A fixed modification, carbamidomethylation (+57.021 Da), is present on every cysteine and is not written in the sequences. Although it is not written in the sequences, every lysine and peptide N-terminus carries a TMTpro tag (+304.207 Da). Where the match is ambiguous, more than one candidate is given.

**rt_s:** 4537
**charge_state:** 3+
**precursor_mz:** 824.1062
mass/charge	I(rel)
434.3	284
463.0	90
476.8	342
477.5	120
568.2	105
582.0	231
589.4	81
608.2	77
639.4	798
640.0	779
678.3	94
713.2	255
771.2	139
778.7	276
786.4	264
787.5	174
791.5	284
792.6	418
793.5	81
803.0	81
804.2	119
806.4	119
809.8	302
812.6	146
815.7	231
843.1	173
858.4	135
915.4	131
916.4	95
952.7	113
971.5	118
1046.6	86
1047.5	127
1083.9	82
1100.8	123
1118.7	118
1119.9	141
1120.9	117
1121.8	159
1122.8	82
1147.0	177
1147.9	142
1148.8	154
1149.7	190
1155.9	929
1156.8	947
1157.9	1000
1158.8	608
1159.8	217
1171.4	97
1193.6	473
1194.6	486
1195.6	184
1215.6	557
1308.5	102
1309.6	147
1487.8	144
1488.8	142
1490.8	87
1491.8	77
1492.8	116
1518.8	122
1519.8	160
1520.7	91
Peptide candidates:
1) SKQPLDFMEGNQNTPR: probable
Chemical formula: C94[13C]14H174N26[15N]4O33S
Calculated mass: 2469.2931 Da
Cleavages seen: 7 of 15
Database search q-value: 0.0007
Organism: Rattus norvegicus
Marked peaks: 476.8 (b3++); 582.0 (b5++); 639.4 (b6++); 713.2 (b7++); 778.7 (b8++); 786.4 (y7); 787.5 (y7 isotope); 806.4 (b2-H2O); 843.1 (b9++); 915.4 (y8); 916.4 (y8 isotope); 952.7 (b3); 1046.6 (y9); 1148.8 (b15++); 1193.6 (y10); 1308.5 (y11); 1518.8 (y13)

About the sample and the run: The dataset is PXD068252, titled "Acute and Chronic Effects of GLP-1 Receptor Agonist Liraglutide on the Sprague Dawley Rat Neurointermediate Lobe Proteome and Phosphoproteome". Sample source (organism): Rattus norvegicus. Digestion enzyme: trypsin. Fragment spectra were generated by CID and measured on Orbitrap Fusion Lumos. Low-resolution MS/MS; allow 0.5 m/z on fragment masses.